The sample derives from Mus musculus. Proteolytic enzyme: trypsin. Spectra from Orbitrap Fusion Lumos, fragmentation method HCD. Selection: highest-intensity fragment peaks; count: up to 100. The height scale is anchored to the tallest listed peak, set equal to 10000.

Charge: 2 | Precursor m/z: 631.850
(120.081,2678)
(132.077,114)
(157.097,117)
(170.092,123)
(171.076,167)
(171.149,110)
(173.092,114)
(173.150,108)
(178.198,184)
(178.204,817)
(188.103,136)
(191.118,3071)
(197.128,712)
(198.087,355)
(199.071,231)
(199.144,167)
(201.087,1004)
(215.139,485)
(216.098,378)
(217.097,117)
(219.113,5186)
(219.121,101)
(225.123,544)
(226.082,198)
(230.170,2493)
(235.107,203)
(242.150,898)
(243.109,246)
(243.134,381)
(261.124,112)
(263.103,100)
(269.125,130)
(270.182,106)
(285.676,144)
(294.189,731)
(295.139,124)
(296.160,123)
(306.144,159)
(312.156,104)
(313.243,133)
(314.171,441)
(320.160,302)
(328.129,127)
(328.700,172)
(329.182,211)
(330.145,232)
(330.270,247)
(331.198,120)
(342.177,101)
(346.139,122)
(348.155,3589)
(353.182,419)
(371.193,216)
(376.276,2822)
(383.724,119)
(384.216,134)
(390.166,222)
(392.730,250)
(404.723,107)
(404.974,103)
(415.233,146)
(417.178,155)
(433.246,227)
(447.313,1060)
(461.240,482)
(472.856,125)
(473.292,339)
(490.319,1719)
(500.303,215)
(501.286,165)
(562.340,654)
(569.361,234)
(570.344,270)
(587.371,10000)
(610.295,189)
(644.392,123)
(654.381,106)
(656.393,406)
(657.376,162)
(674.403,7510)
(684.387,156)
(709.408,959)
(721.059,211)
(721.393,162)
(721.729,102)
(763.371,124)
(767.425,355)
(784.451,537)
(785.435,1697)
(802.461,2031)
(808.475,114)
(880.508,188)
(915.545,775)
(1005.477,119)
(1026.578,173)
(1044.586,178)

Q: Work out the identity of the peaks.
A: 587.371 y3, 674.403 y4, 219.113 b2, 348.155 b3, 191.118 a2, 376.276 y1, 120.081 immonium F, 230.170 tag ion, 802.461 y5, 490.319 y2, 785.435 y5-17, 201.087 int. AE, 242.150 int. LQ, 915.545 y6, 225.123 int. EL-18, 784.451 y5-18, 215.139 int. EL-28, 461.240 b4, 314.171 int. AEL, 353.182 int. ELQ-18, 656.393 y4-18, 243.134 int. EL, 216.098 int. QS, 198.087 int. QS-18, 473.292 y2-17, 320.160 a3, 570.344 y3-17, 392.730 y5-18(2+), 569.361 y3-18, 330.145 b3-18, 433.246 a4, 371.193 int. ELQ, 329.182 int. LQS, 1044.586 y7, 1026.578 y7-18, 328.700 y4-18(2+), 657.376 y4-17, 188.103 int. QS-28, 296.160 int. AEL-18, 173.092 int. AE-28

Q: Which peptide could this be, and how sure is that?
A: FAELQSPNK[+229.1629] (confidence 99%)

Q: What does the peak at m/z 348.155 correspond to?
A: What appears at m/z 348.155 is b3, namely the first 3 residues (FAE), charge 1+.